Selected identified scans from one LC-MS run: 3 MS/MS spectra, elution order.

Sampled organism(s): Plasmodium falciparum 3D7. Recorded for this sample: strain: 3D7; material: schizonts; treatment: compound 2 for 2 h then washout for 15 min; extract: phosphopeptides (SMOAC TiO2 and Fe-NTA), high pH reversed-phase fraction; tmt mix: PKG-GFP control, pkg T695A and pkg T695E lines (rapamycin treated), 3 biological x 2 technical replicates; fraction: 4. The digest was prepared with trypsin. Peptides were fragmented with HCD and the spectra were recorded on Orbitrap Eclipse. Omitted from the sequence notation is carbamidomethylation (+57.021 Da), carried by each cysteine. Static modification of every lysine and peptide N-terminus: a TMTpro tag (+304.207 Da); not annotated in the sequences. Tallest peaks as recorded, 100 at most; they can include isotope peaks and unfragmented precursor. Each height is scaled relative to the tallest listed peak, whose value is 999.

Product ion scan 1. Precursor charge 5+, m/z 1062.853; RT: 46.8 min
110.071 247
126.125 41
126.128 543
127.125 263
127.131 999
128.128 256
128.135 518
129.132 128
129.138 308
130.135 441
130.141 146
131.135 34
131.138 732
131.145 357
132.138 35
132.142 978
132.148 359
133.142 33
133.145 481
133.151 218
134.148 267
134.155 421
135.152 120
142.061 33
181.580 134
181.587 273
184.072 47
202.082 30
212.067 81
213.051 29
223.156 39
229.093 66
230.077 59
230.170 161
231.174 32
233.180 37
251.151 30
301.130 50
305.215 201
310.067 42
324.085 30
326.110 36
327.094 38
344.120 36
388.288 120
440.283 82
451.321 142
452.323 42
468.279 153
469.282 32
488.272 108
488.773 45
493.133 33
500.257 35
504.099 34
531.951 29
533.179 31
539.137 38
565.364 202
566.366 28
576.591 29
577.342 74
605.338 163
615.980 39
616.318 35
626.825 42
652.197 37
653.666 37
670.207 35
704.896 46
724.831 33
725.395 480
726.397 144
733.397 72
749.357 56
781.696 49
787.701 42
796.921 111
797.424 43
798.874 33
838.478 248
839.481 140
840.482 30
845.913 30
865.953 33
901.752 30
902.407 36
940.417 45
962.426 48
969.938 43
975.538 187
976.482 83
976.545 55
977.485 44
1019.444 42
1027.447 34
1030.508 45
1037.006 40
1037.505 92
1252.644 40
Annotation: 451.32 y1, 565.36 y2, 725.40 y3, 838.48 y4, 975.54 y5, 488.27 y5²⁺, 1252.64 y7, 626.83 y7²⁺, 798.87 y10²⁺, 969.94 y13²⁺, 1027.45 y14²⁺, 468.28 b1, 605.34 b2, 733.40 b3, 976.48 b5, 704.90 b6²⁺, 845.91 b8²⁺, 796.92 b8-H3PO4²⁺, 1037.01 b12-H3PO4²⁺, 440.28 a1, 577.34 a2, 202.08 ND-CO internal, 223.16 HL-CO internal, 229.09 NN internal, 230.08 ND internal, 251.15 HL internal, 301.13 YH internal, 344.12 NND internal, 110.07 Imm-H, 305.22 whole tag, 126.13 reporter, 126.13 reporter, 127.13 reporter, 127.13 reporter, 128.13 reporter, 128.14 reporter, 129.13 reporter, 129.14 reporter, 130.14 reporter, 130.14 reporter, 131.14 reporter, 131.14 reporter, 131.15 reporter, 132.14 reporter, 132.14 reporter, 132.15 reporter, 133.14 reporter, 133.15 reporter, 133.15 reporter, 134.15 reporter, 134.16 reporter, 135.15 reporter, 452.32 y1 M+1, 469.28 b1 M+1, 488.77 y5²⁺ M+1, 566.37 y2 M+1, 726.40 y3 M+1, 797.42 b8-H3PO4²⁺ M+1, 839.48 y4 M+1, 840.48 y4 M+2, 976.55 y5 M+1, 977.49 b5 M+1, 1037.51 b12-H3PO4²⁺ M+1
Top candidate: YHQQDKS[+79.9663]DHNNDGDNNNDDNNNDNNNNDDNYHLCNK
Reliability: 90%
Monoisotopic mass: 5309.2205 Da

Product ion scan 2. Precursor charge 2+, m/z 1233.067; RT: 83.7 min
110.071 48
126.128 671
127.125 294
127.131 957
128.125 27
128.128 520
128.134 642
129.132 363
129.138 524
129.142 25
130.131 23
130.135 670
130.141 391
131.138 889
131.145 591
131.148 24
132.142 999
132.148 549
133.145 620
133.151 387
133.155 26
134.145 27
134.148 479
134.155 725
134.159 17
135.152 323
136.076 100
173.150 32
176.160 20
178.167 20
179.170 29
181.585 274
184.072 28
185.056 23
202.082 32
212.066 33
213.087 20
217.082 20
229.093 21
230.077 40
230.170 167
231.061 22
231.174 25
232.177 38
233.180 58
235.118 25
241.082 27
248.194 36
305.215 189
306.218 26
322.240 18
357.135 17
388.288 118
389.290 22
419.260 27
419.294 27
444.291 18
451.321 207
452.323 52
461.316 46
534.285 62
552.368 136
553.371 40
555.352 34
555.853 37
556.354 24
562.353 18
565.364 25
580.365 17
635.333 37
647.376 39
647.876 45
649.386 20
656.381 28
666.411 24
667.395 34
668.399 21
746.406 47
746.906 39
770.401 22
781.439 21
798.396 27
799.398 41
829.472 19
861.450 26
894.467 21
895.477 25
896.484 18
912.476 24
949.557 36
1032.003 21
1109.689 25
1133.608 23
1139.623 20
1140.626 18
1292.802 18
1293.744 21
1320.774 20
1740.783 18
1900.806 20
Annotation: 451.32 y1, 580.37 y2, 667.40 y3, 781.44 y4, 912.48 y5, 419.26 b1, 534.29 b2, 635.33 b3, 798.40 b4, 562.35 y2-H2O, 649.39 y3-H2O, 770.40 a4, 136.08 Imm-Y, 305.22 whole tag, 126.13 reporter, 127.13 reporter, 127.13 reporter, 128.13 reporter, 128.13 reporter, 128.13 reporter, 129.13 reporter, 129.14 reporter, 129.14 reporter, 130.13 reporter, 130.14 reporter, 130.14 reporter, 131.14 reporter, 131.15 reporter, 131.15 reporter, 132.14 reporter, 132.15 reporter, 133.15 reporter, 133.15 reporter, 133.16 reporter, 134.15 reporter, 134.15 reporter, 134.16 reporter, 134.16 reporter, 135.15 reporter, 306.22 whole tag M+1, 452.32 y1 M+1, 668.40 y3 M+1
Top candidate: NDTYIS[+79.9663]CTDVMNSEK
Reliability: 85%
Competing matches: NDTYISCT[+79.9663]DVMNSEK [10%]
Localization is not certain.
Monoisotopic mass: 2464.1148 Da

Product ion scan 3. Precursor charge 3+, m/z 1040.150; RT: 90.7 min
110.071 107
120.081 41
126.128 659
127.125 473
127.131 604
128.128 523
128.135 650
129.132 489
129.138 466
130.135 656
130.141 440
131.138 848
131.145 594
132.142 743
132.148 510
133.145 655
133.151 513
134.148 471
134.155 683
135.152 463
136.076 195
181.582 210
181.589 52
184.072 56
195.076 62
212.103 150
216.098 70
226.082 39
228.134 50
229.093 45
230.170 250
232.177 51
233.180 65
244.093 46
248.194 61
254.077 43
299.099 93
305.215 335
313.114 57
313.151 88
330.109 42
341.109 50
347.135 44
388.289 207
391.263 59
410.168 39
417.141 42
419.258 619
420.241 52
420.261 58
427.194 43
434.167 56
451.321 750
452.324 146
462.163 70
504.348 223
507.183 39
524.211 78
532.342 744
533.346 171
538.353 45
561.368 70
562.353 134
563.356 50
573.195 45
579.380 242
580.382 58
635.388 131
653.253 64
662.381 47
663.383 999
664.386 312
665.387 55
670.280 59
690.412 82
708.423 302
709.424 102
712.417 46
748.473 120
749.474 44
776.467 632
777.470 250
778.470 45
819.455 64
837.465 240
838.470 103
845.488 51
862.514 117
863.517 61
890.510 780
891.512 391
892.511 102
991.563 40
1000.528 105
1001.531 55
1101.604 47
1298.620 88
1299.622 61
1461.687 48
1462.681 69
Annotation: 451.32 y1, 579.38 y2, 708.42 y3, 837.47 y4, 1000.53 y5, 419.26 b1, 532.34 b2, 663.38 b3, 776.47 b4, 890.51 b5, 1101.60 b7, 561.37 y2-H2O, 562.35 y2-NH3, 690.41 y3-H2O, 819.46 y4-H2O, 1298.62 y8-H3PO4, 1461.69 y9-H3PO4, 391.26 a1, 504.35 a2, 635.39 a3, 748.47 a4, 862.51 a5, 212.10 NP internal, 216.10 NT internal, 226.08 NE-H2O internal, 228.13 IN internal, 229.09 NN internal, 244.09 NE internal, 313.15 PNT internal, 427.19 NPNT internal, 670.28 PNTNNE internal, 136.08 Imm-Y, 305.22 whole tag, 126.13 reporter, 127.13 reporter, 127.13 reporter, 128.13 reporter, 128.14 reporter, 129.13 reporter, 129.14 reporter, 130.14 reporter, 130.14 reporter, 131.14 reporter, 131.15 reporter, 132.14 reporter, 132.15 reporter, 133.15 reporter, 133.15 reporter, 134.15 reporter, 134.16 reporter, 135.15 reporter, 420.26 b1 M+1, 452.32 y1 M+1, 533.35 b2 M+1, 563.36 y2-NH3 M+1, 580.38 y2 M+1, 664.39 b3 M+1, 665.39 b3 M+2, 709.42 y3 M+1, 749.47 a4 M+1, 777.47 b4 M+1, 778.47 b4 M+2, 838.47 y4 M+1, 863.52 a5 M+1, 891.51 b5 M+1, 892.51 b5 M+2, 1001.53 y5 M+1, 1299.62 y8-H3PO4 M+1, 1462.68 y9-H3PO4 M+1
Top candidate: NIMINPNTNNEYDS[+79.9663]NYEEQK
Reliability: 98%
Monoisotopic mass: 3117.4248 Da